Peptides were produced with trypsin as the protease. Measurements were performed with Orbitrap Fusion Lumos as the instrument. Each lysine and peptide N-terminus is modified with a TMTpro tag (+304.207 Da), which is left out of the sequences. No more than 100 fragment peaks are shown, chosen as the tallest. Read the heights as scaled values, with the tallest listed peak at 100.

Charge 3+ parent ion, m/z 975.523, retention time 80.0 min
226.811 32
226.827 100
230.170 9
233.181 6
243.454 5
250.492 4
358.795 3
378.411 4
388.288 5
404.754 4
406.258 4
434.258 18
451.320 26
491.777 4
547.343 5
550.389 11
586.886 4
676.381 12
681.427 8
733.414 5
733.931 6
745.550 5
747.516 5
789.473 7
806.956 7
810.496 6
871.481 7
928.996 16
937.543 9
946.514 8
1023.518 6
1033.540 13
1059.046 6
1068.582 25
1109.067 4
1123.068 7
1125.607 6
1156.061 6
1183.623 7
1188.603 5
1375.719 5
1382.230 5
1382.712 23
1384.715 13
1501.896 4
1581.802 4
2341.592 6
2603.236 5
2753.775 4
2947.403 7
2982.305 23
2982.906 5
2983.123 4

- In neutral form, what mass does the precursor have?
  The calculation (m/z − 1.00728) × 3 returns 2923.547 Da.

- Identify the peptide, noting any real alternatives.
  #1 EIELEDKFEN(deam)MGAQMVK - 0.99

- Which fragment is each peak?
  406.258	a1
434.258	b1
451.320	y1
547.343	b2
550.389	y2
676.381	b3
681.427	y3
733.414	b7²⁺
789.473	b4
806.956	b8²⁺
871.481	b9²⁺
928.996	b10²⁺
937.543	y6
946.514	y11²⁺
1033.540	b6
1068.582	y7
1183.623	y8

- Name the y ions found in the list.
  y1, y2, y3, y6, y7, y8 and y11.